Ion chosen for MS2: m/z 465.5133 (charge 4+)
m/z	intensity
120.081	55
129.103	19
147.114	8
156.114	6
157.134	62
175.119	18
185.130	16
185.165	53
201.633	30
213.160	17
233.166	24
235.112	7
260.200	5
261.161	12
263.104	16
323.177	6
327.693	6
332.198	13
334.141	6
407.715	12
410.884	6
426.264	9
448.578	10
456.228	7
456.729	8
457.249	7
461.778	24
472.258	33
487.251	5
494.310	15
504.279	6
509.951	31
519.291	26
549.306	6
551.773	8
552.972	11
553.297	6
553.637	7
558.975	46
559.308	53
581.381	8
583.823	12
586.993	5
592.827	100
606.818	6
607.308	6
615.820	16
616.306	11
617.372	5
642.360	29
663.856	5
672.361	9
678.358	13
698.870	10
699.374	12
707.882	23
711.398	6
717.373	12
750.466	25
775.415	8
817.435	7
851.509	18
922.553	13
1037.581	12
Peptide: AIFLAIKEGRDQDARR
Confidence: 99%
Modifications: none; Formula: C80H135N27O24; Explained intensity: 44%; Backbone bonds with an ion: 10 of 15; Protein: Transcriptional regulator, GntR family (SAMN02745219_01077, A0A1M6E072); Observed mass: 1858.024 Da
Peaks accounted for:
ion	m/z
y1	175.119
y3 2+	201.633
y5 2+	323.177
y8 2+	487.251
y9 2+	551.773
y10 2+	615.820
y10 3+	410.884
y11 2+	672.361
y11 3+	448.578
y12 2+	707.882
y12 3+	472.258
y13 3+	509.951
y14 3+	558.975
b2	185.130
b3	332.198
y10-H2O 2+	606.818
y10-NH3 2+	607.308
y11-NH3 2+	663.856
y12-H2O 2+	698.870
y12-NH3 2+	699.374
a2	157.134
Imm-F	120.081
y14 3+ iso1	559.308
Probable second peptide in the scan: IVFDATGAKPHLK, charge 3, m/z 466.27; its peaks: y1 147.114, b2 213.160, y2 260.200, y4 494.310, y7 750.466, y8 851.509, y9 922.553, y10 1037.581

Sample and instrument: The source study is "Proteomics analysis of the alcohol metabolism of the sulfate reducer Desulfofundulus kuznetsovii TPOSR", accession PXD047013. The material is from Desulfofundulus sp. TPOSR. Experimental condition: strain: TPOSR (DSM 110707); genome: GCF_011393055.1; material: cells; treatment: lactate (20 mM) as electron donor; time: mid-exponential phase. The digestion used trypsin. Acquisition: HCD on Orbitrap Exploris 480.